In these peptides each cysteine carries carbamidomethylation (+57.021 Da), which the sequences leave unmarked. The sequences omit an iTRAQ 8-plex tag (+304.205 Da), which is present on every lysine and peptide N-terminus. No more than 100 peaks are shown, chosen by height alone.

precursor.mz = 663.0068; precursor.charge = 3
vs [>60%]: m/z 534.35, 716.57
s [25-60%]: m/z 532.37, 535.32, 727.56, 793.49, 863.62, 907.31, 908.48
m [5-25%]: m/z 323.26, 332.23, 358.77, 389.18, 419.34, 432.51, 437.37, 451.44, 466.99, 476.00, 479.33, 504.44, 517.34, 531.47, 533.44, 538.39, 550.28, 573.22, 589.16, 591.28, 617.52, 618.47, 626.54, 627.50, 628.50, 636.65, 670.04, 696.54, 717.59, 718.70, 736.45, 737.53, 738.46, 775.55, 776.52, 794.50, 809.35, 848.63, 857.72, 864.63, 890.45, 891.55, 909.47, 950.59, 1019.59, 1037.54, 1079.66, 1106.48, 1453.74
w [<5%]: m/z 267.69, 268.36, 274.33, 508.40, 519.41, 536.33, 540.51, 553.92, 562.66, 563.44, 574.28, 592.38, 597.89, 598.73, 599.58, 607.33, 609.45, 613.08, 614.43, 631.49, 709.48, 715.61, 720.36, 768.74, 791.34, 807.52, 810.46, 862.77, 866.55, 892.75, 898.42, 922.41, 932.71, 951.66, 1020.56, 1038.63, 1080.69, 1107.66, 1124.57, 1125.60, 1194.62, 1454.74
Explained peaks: 274.33 -> y2+; 437.37 -> y3+; 534.35 -> y4+; 267.69 -> y4++; 736.45 -> y6+; 793.49 -> y7+; 1037.54 -> y9+; 519.41 -> y9++; 1124.57 -> y10+; 636.65 -> y11++; 419.34 -> b1+; 532.37 -> b2+; 323.26 -> b3++; 716.57 -> b4+; 358.77 -> b4++; 863.62 -> b5+; 432.51 -> b5++; 950.59 -> b6+; 476.00 -> b6++; 1079.66 -> b7+; 540.51 -> b7++; 1194.62 -> b8+; 597.89 -> b8++; 626.54 -> b9++; 670.04 -> b10++; 1453.74 -> b11+; 727.56 -> b11++; 857.72 -> b13++; 907.31 -> b14++; 517.34 -> y4-NH3+; 631.49 -> y5-H2O+; 890.45 -> y8-H2O+; 932.71 -> b6-H2O+; 531.47 -> b7-H2O++; 504.44 -> a2+; 617.52 -> a3+ or b9-H2O++; 627.50 -> b3-H2O+ or y11-H2O++; 533.44 -> b2+ iso1; 535.32 -> y4+ iso1; 717.59 -> b4+ iso1; 737.53 -> y6+ iso1; 794.50 -> y7+ iso1; 864.63 -> b5+ iso1; 891.55 -> y8-H2O+ iso1; 951.66 -> b6+ iso1; 1038.63 -> y9+ iso1; 1080.69 -> b7+ iso1; 1125.60 -> y10+ iso1; 1454.74 -> b11+ iso1
Ranked matches: {"NLIAFSEDGSDPYVR": 0.99}
Chemical formula: C81[13C]7H135N22[15N]O29
Intensity explained: 71%
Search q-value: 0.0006
Observed mass: 1985.999 Da
Residues whose order the peaks leave open: none

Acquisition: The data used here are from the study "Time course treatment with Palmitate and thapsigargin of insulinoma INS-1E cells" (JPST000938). Material from Rattus rattus was analysed. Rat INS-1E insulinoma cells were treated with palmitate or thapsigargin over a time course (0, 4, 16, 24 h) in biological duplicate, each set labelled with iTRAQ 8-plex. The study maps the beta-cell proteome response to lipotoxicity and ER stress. Recorded for this sample: material: INS-1E insulinoma cells; strain: INS-1E. Cleaved with trypsin. Which instrument and fragmentation? LTQ Orbitrap Velos and CID. Low-resolution MS/MS; allow 0.5 m/z on fragment masses.